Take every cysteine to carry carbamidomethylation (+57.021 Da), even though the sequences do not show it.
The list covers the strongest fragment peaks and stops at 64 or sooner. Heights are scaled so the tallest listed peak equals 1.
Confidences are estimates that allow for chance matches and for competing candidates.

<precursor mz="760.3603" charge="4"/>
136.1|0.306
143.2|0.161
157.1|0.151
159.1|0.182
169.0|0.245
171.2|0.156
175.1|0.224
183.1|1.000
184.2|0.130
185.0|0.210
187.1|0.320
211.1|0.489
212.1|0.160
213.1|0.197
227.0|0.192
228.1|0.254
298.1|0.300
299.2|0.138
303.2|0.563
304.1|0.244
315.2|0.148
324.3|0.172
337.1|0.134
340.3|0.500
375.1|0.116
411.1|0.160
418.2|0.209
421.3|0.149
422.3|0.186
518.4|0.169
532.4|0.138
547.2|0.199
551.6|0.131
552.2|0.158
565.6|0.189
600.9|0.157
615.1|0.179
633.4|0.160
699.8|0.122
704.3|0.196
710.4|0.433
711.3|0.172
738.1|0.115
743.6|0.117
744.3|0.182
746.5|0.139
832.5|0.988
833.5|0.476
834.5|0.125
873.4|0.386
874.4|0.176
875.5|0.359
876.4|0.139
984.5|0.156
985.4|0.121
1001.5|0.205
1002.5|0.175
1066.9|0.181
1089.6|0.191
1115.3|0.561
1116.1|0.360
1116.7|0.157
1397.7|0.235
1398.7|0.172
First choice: EGAPIEPDPPVSHWKPEAVQ[+0.9840]YYEDGAR, probability 0.75 / EGAPIEPDPPVSHWKPEAVQYYEDGAR as its M+1 isotope, probability 0.05
The 1 Da shift has two readings: isotope or deamidation.
Marked peaks under the best match:
136.1|0.306 immonium Y
143.2|0.161 ?
157.1|0.151 y1-H2O
159.1|0.182 immonium W
169.0|0.245 b2-H2O
171.2|0.156 ?
175.1|0.224 y1
183.1|1.000 ?
184.2|0.130 ?
185.0|0.210 ?
187.1|0.320 b2
211.1|0.489 ?
212.1|0.160 ?
213.1|0.197 ?
227.0|0.192 ?
228.1|0.254 y2-H2O
298.1|0.300 ?
299.2|0.138 ?
303.2|0.563 y3
304.1|0.244 ?
315.2|0.148 ?
324.3|0.172 ?
337.1|0.134 b4-H2O
340.3|0.500 ?
375.1|0.116 ?
411.1|0.160 ?
418.2|0.209 y4
421.3|0.149 ?
422.3|0.186 ?
518.4|0.169 ?
532.4|0.138 ?
547.2|0.199 y5
551.6|0.131 ?
552.2|0.158 ?
565.6|0.189 ?
600.9|0.157 ?
615.1|0.179 ?
633.4|0.160 ?
699.8|0.122 y12++
704.3|0.196 ?
710.4|0.433 y6
711.3|0.172 y6 isotope
738.1|0.115 ?
743.6|0.117 ?
744.3|0.182 y19+++
746.5|0.139 ?
832.5|0.988 ?
833.5|0.476 ?
834.5|0.125 ?
873.4|0.386 y7
874.4|0.176 y7 isotope
875.5|0.359 ?
876.4|0.139 ?
984.5|0.156 y8-H2O
985.4|0.121 ?
1001.5|0.205 ?
1002.5|0.175 ?
1066.9|0.181 y18++
1089.6|0.191 ?
1115.3|0.561 y19++
1116.1|0.360 ?
1116.7|0.157 ?
1397.7|0.235 ?
1398.7|0.172 y12

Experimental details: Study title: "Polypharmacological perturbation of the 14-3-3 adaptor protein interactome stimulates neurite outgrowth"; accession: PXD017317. Taxonomy: Rattus norvegicus. The sample: material: cortical neuron lysate; time: 7 days in vitro; extract: GST-14-3-3 epsilon pull-down. The protein sample was treated with trypsin for digestion. Note that the instrument was Orbitrap Fusion. Expect fragment mass errors of up to 0.5 m/z.